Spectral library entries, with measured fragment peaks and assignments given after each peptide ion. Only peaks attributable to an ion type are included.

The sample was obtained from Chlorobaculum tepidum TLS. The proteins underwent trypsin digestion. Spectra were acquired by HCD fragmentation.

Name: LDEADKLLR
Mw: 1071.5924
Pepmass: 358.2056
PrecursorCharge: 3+
mz: [401.287, 529.382, 201.123, 644.409, 715.446, 288.203, 229.118, 271.175, 322.708, 256.681, 512.356, 698.418, 428.247, 413.743, 349.222]
intensity: [999, 978, 915, 836, 759, 729, 390, 190, 134, 112, 110, 103, 103, 99, 84]
annotation: ["y3", "y4", "a2", "y5", "y6", "y2", "b2", "y2-NH3", "y5²⁺", "y4-NH3²⁺", "y4-NH3", "y6-NH3", "ADKL internal", "y7-H2O²⁺", "y6-H2O²⁺"]
Confidence in the match: almost certain, 99%

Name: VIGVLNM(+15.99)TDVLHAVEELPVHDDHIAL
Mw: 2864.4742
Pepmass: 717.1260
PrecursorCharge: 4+
mz: [185.165, 270.181, 213.160, 1016.515, 820.393, 701.300, 341.255, 203.139, 228.134, 369.250, 368.121, 1387.683, 1486.754, 508.762, 251.150, 1129.595, 505.179, 1557.786, 262.086, 253.093, 564.241, 185.129, 998.497, 847.928, 1192.581, 919.466, 453.283, 1258.641, 410.702, 209.103, 683.337]
intensity: [999, 454, 348, 321, 179, 170, 122, 107, 104, 79, 74, 67, 65, 61, 60, 58, 57, 57, 57, 56, 55, 53, 52, 49, 41, 41, 40, 36, 36, 35, 34]
annotation: ["a2", "b3", "b2", "y9", "y7", "PVHDDH internal", "a4", "y2", "LN internal", "b4", "HDD internal", "y12", "y13", "y9²⁺", "LH internal", "y10", "HDDH internal", "y14", "NM(+15.99) internal", "HD internal", "PVHDD internal", "y2-H2O", "y9-H2O", "y15²⁺", "y21²⁺", "y8", "y4", "y11", "y7²⁺", "HA internal", "y6"]
Confidence in the match: almost certain, 99%